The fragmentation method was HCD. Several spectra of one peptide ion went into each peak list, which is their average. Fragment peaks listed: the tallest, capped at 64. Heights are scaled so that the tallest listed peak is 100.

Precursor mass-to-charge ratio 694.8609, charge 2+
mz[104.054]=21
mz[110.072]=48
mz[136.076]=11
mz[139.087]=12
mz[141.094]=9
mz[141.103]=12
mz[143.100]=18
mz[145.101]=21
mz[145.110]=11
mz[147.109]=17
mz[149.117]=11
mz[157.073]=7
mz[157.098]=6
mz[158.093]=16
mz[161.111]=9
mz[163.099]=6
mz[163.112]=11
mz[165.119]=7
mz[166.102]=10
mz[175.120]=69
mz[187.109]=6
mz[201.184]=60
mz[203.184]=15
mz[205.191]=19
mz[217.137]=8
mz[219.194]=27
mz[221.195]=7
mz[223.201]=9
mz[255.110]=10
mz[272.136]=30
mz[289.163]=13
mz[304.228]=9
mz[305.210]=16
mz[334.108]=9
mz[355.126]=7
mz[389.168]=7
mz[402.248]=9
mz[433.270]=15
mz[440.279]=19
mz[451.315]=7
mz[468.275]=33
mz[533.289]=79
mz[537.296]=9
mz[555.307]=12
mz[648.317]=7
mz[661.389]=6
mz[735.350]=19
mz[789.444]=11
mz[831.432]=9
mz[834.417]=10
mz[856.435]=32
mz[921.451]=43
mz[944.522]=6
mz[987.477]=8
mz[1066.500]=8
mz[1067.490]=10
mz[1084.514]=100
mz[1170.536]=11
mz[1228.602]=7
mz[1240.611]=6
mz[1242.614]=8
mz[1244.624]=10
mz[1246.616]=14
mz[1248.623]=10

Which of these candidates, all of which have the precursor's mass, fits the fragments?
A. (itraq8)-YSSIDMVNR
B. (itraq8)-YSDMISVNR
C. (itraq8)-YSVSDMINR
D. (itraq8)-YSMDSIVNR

Final answer: C, (itraq8)-YSVSDMINR. Count of matched b and y ions: 6 for A, 6 for B, 12 for C and 6 for D.

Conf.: almost certain, 99%
Fragment annotation:
m/z 533.289: y4
m/z 175.120: y1
m/z 921.451: y8
m/z 468.275: b1
m/z 856.435: b5
m/z 272.136: y2-NH3
m/z 104.054: immonium M
m/z 440.279: a1
m/z 735.350: y6
m/z 305.210: whole tag
m/z 158.093: y1-NH3
m/z 289.163: y2
m/z 555.307: b2
m/z 136.076: immonium Y
m/z 834.417: y7
m/z 334.108: internal SDM
m/z 402.248: y3
m/z 537.296: b2-H2O
m/z 987.477: b6
m/z 648.317: y5
m/z 389.168: internal SVSD